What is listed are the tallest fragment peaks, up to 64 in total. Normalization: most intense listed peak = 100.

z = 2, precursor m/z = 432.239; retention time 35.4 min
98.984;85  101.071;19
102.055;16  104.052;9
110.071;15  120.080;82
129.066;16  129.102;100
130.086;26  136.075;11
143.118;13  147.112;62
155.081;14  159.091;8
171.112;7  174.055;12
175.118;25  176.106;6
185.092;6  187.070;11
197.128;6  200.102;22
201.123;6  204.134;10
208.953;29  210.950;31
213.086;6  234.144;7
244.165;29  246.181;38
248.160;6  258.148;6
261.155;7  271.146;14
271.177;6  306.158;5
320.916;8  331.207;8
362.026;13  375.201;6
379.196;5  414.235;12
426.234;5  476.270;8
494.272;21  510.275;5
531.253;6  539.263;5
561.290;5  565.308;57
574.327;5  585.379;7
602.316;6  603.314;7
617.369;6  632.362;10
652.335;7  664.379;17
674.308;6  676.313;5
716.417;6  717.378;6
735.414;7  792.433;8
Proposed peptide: AGAVAYGVR (0.99)
Mods: none
Monoisotopic mass: 862.4661 Da
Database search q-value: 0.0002
Protein match: Prohibitin (Phb2, A0A8C2QFN4)
Location: 29-37
Species: Cricetulus griseus
Precursor neutral mass: 862.463 Da
Order not shown by the fragments: G7-V8
Peak assignments: a2 at 101.071 | b2 at 129.066 | Imm-Y at 136.075 | y1 at 175.118 | b3 at 200.102 | y3 at 331.207 | y4 at 494.272 | y5 at 565.308 | y6 at 664.379 | y7 at 735.414 | y8 at 792.433

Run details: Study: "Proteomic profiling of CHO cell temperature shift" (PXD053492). The sample comes from Cricetulus griseus. The sample: strain: CHO-K1 (monoclonal antibody producing); material: cells; medium: SFM-II; treatment: temperature shift to 31 °C. Digestion of the proteins employed trypsin. Precursors were fragmented using HCD; instrument: Orbitrap Eclipse.